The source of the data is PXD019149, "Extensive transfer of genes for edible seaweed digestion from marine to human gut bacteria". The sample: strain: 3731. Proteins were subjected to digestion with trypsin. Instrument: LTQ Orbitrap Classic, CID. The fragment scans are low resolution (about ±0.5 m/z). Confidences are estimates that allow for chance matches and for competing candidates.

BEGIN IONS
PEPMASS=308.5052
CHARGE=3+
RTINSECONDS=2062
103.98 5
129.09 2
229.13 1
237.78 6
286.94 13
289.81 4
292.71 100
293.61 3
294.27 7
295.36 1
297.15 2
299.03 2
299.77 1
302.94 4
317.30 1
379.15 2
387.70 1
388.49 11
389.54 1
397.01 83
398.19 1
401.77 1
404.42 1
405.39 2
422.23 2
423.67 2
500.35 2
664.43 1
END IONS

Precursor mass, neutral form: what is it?
Take the m/z, subtract 1.00728, multiply what remains by 3, and you get 922.494 Da.

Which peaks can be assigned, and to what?
  294.27 y2
  302.94 precursor-H2O+++
  397.01 y6++
  422.23 y3

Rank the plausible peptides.
MKEIQFK, very strong

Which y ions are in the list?
y2, y3 and y6.

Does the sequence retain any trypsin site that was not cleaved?
1, located after K2.